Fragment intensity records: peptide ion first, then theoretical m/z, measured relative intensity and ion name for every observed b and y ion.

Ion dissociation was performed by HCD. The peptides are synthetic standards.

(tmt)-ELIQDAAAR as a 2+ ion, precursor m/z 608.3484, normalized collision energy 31
[175.119, 340] y1
[246.156, 20] y2
[317.193, 30] y3
[359.213, 360] b1
[388.230, 999] y4
[472.297, 240] b2
[503.257, 50] y5
[585.381, 230] b3
[631.316, 70] y6
[713.440, 60] b4
[744.400, 70] y7
[828.466, 420] b5
[857.484, 130] y8
[899.504, 90] b6
[970.541, 110] b7
[1041.578, 90] b8

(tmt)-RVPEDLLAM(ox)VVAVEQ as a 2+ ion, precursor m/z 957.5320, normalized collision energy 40
[147.076, 150] y1
[276.119, 40] y2
[375.187, 10] y3
[386.271, 120] b1
[485.340, 50] b2
[526.819, 420] b7^2
[562.337, 999] b8^2
[635.855, 979] b9^2
[685.389, 190] b10^2
[711.435, 40] b4
[734.923, 70] b11^2
[770.442, 20] b12^2
[826.462, 260] b5
[939.546, 70] b6
[1052.630, 70] b7
[1123.667, 100] b8
[1270.703, 50] b9

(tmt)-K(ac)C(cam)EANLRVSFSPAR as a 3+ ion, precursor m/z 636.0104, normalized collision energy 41
[175.119, 999] y1
[200.642, 10] b1^2
[246.156, 70] y2
[280.657, 40] b2^2
[343.209, 210] y3
[345.178, 70] b3^2
[380.697, 30] b4^2
[400.276, 390] b1
[430.241, 180] y4
[437.718, 10] b5^2
[460.259, 20] y8^2
[494.260, 40] b6^2
[516.801, 20] y9^2
[560.306, 220] b2
[572.311, 100] b7^2
[577.309, 130] y5
[609.341, 110] y11^2
[621.845, 20] b8^2
[664.341, 400] y6
[665.361, 290] b9^2
[673.862, 20] y12^2
[689.349, 330] b3
[738.895, 70] b10^2
[753.878, 70] y13^2
[760.386, 220] b4
[763.410, 310] y7
[782.411, 100] b11^2
[830.938, 30] b12^2
[866.456, 70] b13^2
[874.429, 280] b5
[987.513, 70] b6

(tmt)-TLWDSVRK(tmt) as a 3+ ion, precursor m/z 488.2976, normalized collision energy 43
[266.692, 30] y2^2
[316.226, 40] y3^2
[331.218, 470] b1
[359.742, 999] y4^2
[376.276, 519] y1
[417.256, 40] y5^2
[444.302, 490] b2
[510.295, 60] y6^2
[532.377, 10] y2
[544.309, 70] b7^2
[566.837, 80] y7^2
[630.381, 100] b3
[718.477, 20] y4
[745.408, 370] b4
[832.440, 100] b5
[931.509, 30] b6
[1019.584, 20] y6

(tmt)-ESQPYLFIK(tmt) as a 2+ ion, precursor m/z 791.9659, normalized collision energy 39
[359.213, 689] b1
[376.276, 999] y1
[446.245, 539] b2
[489.360, 380] y2
[574.303, 729] b3
[636.428, 350] y3
[671.356, 70] b4
[749.512, 160] y4
[834.419, 240] b5
[912.576, 50] y5
[947.504, 190] b6
[1009.628, 300] y6
[1094.572, 120] b7
[1207.656, 30] b8
[1224.719, 30] y8

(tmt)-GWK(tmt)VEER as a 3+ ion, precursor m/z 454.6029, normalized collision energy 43
[175.119, 999] y1
[287.192, 160] b1
[304.162, 669] y2
[415.768, 450] b3^2
[433.204, 60] y3
[445.269, 130] y5^2
[465.302, 160] b4^2
[473.271, 140] b2
[529.824, 160] b5^2
[532.273, 80] y4
[538.309, 30] y6^2
[594.345, 80] b6^2